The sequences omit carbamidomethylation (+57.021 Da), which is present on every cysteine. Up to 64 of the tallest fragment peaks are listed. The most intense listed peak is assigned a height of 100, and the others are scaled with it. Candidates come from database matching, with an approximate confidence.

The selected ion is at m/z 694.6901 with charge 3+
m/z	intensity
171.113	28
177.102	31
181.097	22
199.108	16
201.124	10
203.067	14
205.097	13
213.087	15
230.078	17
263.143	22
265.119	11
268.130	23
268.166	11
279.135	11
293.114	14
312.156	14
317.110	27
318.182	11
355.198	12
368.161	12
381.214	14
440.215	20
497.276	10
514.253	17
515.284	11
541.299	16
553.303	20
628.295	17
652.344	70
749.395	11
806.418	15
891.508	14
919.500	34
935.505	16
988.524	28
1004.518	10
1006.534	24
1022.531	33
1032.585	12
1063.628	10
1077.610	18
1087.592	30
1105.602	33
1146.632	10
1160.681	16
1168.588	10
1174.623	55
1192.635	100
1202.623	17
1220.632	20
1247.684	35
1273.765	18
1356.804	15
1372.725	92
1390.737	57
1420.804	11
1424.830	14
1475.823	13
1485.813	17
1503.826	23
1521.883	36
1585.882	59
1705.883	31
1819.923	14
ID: GISKEHPGLSVSPTLSDNML
Confidence: 99%
Modified residues: none
Elemental formula: C89H148N24O31S
Calculated mass: 2081.0463 Da
Error: +1.0 ppm
Cleavages seen: 13 of 19
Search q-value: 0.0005
Species: Caenorhabditis elegans
Precursor neutral mass: 2081.048 Da
Matched peaks:
171.113 b(2)
181.097 int(PT-H2O)
199.108 int(PT)
201.124 int(IS)
203.067 int(SD)
230.078 int(DN)
263.143 y(2)
268.166 int(PGL)
317.110 int(SDN)
355.198 int(PGLS)
497.276 b(5)-H2O
514.253 int(PTLSD)
515.284 b(5)
541.299 int(PGLSVS)
553.303 b(11) 2+
628.295 int(PTLSDN)
652.344 b(6)
749.395 b(7)
806.418 b(8)
891.508 a(9)
919.500 b(9)
988.524 b(10)-H2O
1006.534 b(10)
1077.610 a(11)
1087.592 b(11)-H2O
1105.602 b(11)
1174.623 b(12)-H2O
1192.635 b(12)
1372.725 b(14)-H2O
1390.737 b(14)
1475.823 a(15)
1485.813 b(15)-H2O
1503.826 b(15)
1705.883 b(17)
1819.923 b(18)

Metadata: The sample derives from Caenorhabditis elegans. Sample details: strain: syp-4::ha(ie29); gfp::cosa-1(meIs8); genotype: HA-tagged SYP-4, GFP-tagged COSA-1; material: meiotic nuclei from germline; time: young adult (48 hours after L1); medium: peptone-enriched nematode growth medium with E. coli OP50; treatment: bait: anti-HA antibody (SYP-4::HA); extract: anti-HA immunoprecipitation, in-gel digestion. Proteins were cut into peptides with chymotrypsin.